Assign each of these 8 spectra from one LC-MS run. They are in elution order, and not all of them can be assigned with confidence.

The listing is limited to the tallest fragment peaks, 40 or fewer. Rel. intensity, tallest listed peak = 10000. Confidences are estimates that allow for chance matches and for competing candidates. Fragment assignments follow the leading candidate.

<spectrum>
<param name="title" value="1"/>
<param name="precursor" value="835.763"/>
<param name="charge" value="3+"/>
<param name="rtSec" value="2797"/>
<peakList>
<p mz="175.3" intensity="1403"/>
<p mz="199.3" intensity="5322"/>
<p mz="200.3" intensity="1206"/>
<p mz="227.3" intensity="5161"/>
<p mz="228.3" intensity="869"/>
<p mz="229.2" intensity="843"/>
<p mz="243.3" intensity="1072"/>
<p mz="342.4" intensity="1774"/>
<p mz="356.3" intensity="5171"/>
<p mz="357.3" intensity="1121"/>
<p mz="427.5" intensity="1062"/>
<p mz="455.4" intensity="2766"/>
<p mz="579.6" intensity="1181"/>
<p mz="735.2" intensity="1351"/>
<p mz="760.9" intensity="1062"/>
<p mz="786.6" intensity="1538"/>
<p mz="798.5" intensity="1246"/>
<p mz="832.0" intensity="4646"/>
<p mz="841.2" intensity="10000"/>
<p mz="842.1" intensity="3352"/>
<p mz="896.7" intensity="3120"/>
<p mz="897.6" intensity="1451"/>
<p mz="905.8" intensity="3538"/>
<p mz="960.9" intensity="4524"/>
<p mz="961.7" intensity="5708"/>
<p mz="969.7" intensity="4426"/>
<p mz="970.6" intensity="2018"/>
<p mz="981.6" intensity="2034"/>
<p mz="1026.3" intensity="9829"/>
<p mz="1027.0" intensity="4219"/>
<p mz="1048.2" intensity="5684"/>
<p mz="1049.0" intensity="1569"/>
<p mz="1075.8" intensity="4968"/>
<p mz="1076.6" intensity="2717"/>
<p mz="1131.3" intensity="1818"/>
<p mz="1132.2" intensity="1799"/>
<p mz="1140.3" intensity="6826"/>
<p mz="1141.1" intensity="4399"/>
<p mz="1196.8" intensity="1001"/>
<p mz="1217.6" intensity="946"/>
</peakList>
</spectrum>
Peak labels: 175.3: y1, 841.2: y15++, 905.8: y16++, 243.3: b2
Candidate: ELQVILESM[+15.9949]VSLTQELCPVAMR
Conf.: doubtful
Could also be: ELQVILESMVSLTQELCPVAM[+15.9949]R [doubtful]
Same sequence; the site is what is uncertain.

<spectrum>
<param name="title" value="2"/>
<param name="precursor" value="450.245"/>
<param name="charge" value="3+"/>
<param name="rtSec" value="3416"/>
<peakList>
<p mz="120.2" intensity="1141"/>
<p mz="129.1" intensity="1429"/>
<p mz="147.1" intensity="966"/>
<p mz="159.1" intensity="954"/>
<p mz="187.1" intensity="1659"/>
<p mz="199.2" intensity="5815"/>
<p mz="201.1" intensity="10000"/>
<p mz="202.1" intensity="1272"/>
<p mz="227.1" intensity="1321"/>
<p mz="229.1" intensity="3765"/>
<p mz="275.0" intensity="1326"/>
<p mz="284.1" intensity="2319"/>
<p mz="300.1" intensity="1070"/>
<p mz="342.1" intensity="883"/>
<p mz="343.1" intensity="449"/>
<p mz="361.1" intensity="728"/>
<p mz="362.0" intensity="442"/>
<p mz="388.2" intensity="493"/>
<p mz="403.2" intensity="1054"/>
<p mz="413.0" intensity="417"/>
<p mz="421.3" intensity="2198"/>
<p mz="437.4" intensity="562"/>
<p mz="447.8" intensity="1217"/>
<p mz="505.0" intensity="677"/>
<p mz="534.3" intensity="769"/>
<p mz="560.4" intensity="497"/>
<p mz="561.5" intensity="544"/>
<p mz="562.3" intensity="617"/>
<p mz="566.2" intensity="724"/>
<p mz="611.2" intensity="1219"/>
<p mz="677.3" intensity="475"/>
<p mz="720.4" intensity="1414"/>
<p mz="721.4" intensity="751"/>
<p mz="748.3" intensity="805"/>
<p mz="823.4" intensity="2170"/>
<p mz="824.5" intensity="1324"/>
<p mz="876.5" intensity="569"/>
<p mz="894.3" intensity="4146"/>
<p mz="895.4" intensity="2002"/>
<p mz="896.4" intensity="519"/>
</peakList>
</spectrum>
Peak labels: 147.1: y1, 284.1: y2, 421.3: y3, 534.3: y4, 720.4: y5, 823.4: y6, 894.3: y7, 447.8: y7++, 562.3: y9++, 227.1: b2, 342.1: b3, 129.1: y1-H2O, 403.2: y3-H2O, 437.4: b4-H2O, 199.2: a2, 159.1: Imm-W, 721.4: y5 isotope, 824.5: y6 isotope, 895.4: y7 isotope
Candidate: LLDIACWIHHK
Conf.: fairly confident
Could also be: none close
Species: Homo sapiens

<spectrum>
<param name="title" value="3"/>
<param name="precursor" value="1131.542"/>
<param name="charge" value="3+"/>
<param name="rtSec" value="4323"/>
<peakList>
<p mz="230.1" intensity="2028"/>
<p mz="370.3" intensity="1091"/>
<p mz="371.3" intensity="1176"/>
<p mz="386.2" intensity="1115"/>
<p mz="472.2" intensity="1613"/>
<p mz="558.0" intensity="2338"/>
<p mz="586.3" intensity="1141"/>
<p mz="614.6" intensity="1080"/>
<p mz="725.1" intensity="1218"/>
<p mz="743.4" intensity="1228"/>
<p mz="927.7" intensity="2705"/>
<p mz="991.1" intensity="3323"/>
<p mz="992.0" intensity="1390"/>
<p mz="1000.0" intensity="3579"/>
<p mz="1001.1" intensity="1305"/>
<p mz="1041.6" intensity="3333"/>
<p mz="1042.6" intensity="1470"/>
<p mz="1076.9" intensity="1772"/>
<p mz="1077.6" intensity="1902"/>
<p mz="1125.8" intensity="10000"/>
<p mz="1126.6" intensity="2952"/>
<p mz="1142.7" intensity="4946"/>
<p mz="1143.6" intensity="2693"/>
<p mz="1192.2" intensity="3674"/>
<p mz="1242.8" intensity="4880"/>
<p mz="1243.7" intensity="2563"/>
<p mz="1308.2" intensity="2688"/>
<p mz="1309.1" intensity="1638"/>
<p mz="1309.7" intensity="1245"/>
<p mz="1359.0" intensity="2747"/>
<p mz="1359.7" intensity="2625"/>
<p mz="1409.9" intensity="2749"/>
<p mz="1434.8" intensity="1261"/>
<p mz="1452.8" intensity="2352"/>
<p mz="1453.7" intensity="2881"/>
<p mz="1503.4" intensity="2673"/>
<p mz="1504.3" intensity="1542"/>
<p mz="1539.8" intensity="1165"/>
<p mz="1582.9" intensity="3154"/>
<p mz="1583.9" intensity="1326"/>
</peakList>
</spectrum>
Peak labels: 386.2: y4, 558.0: y11++, 614.6: y12++, 586.3: y18+++, 991.1: y21++, 1041.6: y22++, 1076.9: y23++, 1142.7: y24++, 1192.2: y25++, 1242.8: y26++, 1308.2: y27++, 1359.0: y28++, 1452.8: y30++, 1503.4: y31++, 230.1: b2, 370.3: b4-H2O, 472.2: b5-NH3, 1125.8: prec-H2O+++
Candidate: QTSATSTTMTVMATGAPCSAGPLLGPSMAREPGGR
Conf.: fairly confident
Could also be: none close
Species: Homo sapiens

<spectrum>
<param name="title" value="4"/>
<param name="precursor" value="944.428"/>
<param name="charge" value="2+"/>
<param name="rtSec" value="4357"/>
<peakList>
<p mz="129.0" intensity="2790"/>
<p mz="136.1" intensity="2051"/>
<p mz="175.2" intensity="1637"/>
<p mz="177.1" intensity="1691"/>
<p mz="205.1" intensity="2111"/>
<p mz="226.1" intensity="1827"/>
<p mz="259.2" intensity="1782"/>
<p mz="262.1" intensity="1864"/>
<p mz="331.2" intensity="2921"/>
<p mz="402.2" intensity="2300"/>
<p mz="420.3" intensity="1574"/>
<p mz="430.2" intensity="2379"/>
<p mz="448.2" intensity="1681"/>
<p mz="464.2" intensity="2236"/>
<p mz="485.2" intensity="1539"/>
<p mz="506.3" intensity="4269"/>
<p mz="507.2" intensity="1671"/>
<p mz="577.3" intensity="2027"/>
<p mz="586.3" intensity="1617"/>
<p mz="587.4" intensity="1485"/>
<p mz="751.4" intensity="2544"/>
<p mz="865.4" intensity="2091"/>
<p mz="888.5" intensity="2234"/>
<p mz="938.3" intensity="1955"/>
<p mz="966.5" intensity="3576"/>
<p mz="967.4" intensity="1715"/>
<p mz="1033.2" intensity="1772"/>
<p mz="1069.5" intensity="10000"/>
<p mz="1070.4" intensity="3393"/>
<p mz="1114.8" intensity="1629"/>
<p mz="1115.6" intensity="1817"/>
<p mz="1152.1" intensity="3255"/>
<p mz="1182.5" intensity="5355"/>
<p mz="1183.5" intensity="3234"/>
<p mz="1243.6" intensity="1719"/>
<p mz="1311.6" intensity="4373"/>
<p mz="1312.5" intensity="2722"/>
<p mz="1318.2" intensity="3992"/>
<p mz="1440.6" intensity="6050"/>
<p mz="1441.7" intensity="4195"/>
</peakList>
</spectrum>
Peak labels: 464.2: y4, 751.4: y7, 865.4: y8, 966.5: y9, 1069.5: y10, 1182.5: y11, 1311.6: y12, 1440.6: y13, 205.1: b2, 262.1: b3, 448.2: b5, 129.0: y1-H2O, 259.2: y2-NH3, 331.2: b4-H2O, 430.2: b5-H2O, 177.1: a2, 420.3: a5, 577.3: b6 or y5, 967.4: y9 isotope, 1070.4: y10 isotope, 1183.5: y11 isotope, 1312.5: y12 isotope, 1441.7: y13 isotope
Candidate: GFGSVEELCTNSSLGMEK
Conf.: fairly confident
Could also be: none close
Species: Homo sapiens

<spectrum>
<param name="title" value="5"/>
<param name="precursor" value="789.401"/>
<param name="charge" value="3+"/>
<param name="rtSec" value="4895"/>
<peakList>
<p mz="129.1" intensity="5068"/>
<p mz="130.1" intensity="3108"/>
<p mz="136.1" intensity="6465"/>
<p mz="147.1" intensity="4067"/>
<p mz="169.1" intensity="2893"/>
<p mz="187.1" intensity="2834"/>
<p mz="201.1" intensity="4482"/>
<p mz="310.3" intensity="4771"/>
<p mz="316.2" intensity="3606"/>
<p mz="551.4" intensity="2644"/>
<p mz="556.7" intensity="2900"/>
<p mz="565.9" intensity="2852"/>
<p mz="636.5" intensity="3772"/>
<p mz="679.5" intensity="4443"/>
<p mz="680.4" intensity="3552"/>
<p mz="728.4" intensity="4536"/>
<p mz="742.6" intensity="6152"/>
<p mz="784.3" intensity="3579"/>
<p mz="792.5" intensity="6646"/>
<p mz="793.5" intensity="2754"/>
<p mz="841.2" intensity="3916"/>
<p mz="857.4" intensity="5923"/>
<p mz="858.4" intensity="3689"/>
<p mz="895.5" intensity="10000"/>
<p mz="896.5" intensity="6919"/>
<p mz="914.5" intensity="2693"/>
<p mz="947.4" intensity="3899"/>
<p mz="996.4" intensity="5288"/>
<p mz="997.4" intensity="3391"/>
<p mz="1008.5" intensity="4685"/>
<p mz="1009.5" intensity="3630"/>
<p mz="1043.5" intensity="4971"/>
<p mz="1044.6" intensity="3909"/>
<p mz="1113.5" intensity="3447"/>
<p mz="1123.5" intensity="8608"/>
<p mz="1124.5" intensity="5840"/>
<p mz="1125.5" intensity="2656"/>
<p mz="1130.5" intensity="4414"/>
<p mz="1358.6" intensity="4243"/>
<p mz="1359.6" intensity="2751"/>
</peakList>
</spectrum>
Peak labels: 147.1: y1, 310.3: y2, 551.4: y4, 679.5: y5, 792.5: y6, 895.5: y7, 1008.5: y8, 1123.5: y9, 728.4: b6, 857.4: b7, 914.5: b8, 1043.5: b9, 1130.5: b10, 565.9: b10++, 1358.6: b12, 129.1: y1-H2O, 556.7: b10-H2O++, 187.1: a2, 136.1: Imm-Y, 793.5: y6 isotope, 858.4: b7 isotope, 896.5: y7 isotope, 1009.5: y8 isotope, 1044.6: b9 isotope, 1124.5: y9 isotope, 1359.6: b12 isotope
Candidate: ITREEVEGESLDLCLQQLYK
Conf.: fairly confident
Could also be: none close
Species: Homo sapiens

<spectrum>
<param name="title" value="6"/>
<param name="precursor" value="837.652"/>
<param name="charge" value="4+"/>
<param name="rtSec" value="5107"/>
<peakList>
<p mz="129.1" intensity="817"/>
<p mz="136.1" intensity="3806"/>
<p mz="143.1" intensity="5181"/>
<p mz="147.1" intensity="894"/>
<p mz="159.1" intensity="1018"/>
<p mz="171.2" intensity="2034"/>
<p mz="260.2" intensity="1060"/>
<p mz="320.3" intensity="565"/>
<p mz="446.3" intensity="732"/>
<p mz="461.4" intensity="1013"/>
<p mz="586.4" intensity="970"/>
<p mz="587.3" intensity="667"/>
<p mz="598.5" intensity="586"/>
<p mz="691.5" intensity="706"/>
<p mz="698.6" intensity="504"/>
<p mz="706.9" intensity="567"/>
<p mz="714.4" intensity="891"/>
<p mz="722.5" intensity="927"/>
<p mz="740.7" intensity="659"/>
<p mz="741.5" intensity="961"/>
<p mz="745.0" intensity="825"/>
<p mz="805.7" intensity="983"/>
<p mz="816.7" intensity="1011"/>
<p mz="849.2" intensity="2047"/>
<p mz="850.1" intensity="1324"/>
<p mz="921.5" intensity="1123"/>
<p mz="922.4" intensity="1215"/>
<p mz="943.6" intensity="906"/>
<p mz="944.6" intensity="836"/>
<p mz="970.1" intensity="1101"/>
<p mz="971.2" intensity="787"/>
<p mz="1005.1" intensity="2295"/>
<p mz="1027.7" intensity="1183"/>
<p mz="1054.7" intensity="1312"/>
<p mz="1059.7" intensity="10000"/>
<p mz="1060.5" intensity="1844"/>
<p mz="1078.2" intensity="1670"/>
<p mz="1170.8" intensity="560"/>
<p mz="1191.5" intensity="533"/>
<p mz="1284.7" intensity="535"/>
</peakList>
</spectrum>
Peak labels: 147.1: y1, 260.2: y2, 446.3: y3, 722.5: y5, 598.5: y9++, 691.5: y11++, 740.7: y12++, 805.7: y13++, 849.2: y14++, 970.1: y16++, 1027.7: y17++, 1078.2: y18++, 1059.7: y27+++, 171.2: b2, 1191.5: b22++, 129.1: y1-H2O, 143.1: a2, 136.1: Imm-Y, 159.1: Imm-W
Candidate: AVYCIIGRCDVTDNQSEVADKTEDYLWLK
Conf.: fairly confident
Could also be: none close
Species: Homo sapiens

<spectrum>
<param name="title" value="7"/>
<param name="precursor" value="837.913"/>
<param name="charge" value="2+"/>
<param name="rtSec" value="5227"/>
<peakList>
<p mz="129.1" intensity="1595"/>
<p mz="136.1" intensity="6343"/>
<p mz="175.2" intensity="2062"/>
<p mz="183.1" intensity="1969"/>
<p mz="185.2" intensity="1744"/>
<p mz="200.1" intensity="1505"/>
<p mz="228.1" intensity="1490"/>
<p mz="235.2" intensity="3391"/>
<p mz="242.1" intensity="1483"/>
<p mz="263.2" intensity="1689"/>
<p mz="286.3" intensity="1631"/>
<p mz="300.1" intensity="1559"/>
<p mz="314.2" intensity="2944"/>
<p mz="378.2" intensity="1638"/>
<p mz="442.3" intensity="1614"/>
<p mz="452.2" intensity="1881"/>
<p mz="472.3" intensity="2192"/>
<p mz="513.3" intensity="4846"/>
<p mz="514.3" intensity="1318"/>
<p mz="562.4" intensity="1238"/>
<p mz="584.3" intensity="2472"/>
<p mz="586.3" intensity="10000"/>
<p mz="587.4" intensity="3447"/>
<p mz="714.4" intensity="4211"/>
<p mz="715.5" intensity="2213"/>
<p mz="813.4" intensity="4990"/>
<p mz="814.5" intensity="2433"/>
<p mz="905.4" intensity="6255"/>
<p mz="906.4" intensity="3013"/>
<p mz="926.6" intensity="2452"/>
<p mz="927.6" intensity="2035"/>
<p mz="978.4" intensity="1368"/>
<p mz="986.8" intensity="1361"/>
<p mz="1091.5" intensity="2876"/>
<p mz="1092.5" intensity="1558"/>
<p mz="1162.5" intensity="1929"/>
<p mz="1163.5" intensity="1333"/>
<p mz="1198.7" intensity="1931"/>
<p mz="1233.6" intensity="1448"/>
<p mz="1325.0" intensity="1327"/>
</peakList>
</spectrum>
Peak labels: 905.4: y9, 1091.5: y10, 1162.5: y11, 1233.6: y12, 314.2: b3, 442.3: b4, 513.3: b5, 584.3: b6, 129.1: y1-H2O, 200.1: y2-H2O, 183.1: b2-H2O, 286.3: a3, 514.3: b5 isotope, 906.4: y9 isotope, 1092.5: y10 isotope, 1163.5: y11 isotope
Candidate: [+42.0106]-SAIQAAWPSGTECIAK
Conf.: fairly confident
Could also be: none close
Species: Homo sapiens

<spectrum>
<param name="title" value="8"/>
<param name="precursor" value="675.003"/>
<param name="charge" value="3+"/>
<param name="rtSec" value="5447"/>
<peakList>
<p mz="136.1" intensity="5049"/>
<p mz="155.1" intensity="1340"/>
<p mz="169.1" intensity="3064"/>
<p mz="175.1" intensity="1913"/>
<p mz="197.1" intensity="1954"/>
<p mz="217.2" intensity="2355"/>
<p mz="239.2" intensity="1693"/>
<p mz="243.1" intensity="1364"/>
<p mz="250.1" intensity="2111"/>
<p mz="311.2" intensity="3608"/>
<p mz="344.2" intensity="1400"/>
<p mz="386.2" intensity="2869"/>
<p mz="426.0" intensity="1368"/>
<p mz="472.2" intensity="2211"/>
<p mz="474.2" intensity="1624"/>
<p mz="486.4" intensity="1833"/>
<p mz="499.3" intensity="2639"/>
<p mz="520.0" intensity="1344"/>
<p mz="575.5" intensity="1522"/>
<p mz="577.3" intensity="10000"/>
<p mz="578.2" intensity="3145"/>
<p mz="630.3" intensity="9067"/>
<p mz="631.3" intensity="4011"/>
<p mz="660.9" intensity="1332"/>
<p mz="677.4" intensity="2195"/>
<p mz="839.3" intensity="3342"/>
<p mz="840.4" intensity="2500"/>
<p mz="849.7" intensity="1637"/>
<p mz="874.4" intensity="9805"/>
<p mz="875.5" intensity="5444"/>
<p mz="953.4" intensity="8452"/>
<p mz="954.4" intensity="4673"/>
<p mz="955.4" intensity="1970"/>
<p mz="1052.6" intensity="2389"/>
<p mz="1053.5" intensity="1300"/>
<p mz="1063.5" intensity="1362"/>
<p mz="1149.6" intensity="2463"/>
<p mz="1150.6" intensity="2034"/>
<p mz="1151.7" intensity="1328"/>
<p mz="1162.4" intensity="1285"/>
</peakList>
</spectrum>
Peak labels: 175.1: y1, 577.3: y5, 839.3: y7, 953.4: y8, 1052.6: y9, 1149.6: y10, 575.5: y10++, 239.2: b2, 386.2: b3, 499.3: b4, 250.1: b4++, 630.3: b5, 874.4: b7, 486.4: b8++, 136.1: Imm-Y, 578.2: y5 isotope, 631.3: b5 isotope, 875.5: b7 isotope, 954.4: y8 isotope, 1053.5: y9 isotope, 1150.6: y10 isotope
Candidate: THFLMPFPVNYVGECIR
Conf.: fairly confident
Could also be: none close
Species: Homo sapiens

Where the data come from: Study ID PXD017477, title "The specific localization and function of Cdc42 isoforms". Species: Homo sapiens. Sample details: strain: HEK; material: cell lysate; extract: GFP-Trap immunoprecipitation, on-bead trypsin/LysC digest; time: 2 days after transfection. The digestion used trypsin. Fragmentation by HCD; spectra measured on Orbitrap Fusion. Fragment masses are of low resolution, good to about 0.5 m/z.